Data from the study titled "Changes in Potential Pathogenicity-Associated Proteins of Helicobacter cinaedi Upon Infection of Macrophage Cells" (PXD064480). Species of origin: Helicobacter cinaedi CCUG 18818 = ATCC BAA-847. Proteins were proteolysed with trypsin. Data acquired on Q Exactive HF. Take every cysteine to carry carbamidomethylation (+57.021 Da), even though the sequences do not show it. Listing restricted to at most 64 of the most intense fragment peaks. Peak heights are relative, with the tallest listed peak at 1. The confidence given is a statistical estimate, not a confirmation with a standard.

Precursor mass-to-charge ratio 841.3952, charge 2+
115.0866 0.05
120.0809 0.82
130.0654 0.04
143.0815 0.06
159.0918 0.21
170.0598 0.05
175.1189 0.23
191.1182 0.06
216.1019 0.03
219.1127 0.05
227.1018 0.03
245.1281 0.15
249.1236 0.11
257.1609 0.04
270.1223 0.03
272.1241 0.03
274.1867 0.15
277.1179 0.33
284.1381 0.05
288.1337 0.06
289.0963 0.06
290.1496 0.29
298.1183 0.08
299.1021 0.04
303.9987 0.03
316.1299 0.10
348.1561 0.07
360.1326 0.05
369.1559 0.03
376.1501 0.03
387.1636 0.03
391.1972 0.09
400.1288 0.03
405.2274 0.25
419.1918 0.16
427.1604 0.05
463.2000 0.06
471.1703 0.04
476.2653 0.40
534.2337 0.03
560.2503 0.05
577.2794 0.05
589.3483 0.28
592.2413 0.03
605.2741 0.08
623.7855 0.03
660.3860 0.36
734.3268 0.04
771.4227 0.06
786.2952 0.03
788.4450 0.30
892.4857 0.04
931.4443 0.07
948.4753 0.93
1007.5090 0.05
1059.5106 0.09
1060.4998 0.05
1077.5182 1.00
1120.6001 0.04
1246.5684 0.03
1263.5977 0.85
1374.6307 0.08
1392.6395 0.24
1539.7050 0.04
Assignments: {"175.1189": "y(1) +R", "274.1867": "y(2) +V", "405.2274": "y(3) +M", "476.2653": "y(4) +A", "589.3483": "y(5) +L", "660.3860": "y(6) +A", "788.4450": "y(7) +Q", "948.4753": "y(8) +C", "1077.5182": "y(9) +E", "1263.5977": "y(10) +W", "1392.6395": "y(11) +E", "1539.7050": "y(12) +F", "143.0815": "b(2) +AA", "290.1496": "b(3) +F", "419.1918": "b(4) +E", "605.2741": "b(5) +W", "257.1609": "y(2)-NH3", "771.4227": "y(7)-NH3", "931.4443": "y(8)-NH3", "1059.5106": "y(9)-H2O", "1060.4998": "y(9)-NH3", "1246.5684": "y(10)-NH3", "623.7855": "y(10)-NH3++", "1374.6307": "y(11)-H2O", "115.0866": "a(2)", "391.1972": "a(4)", "577.2794": "a(5)", "191.1182": "int AF-CO", "219.1127": "int AF", "249.1236": "int FE-CO", "277.1179": "int FE", "288.1337": "int EW-CO", "289.0963": "int CQ", "298.1183": "int EW-H2O", "316.1299": "int EW", "348.1561": "int AFE", "360.1326": "int CQA", "463.2000": "int FEW", "534.2337": "int AFEW", "592.2413": "int FEWE", "120.0809": "imm. F", "159.0918": "imm. W"}
Top hit: AAFEWECQALAMVR, probability 0.99
Molecular formula: C74H112N20O21S2 | Explained intensity: 90% | Bond coverage: 12 of 13 | Taxon: Helicobacter cinaedi | Precursor neutral mass: 1680.776 Da | Residues the ladder does not order: none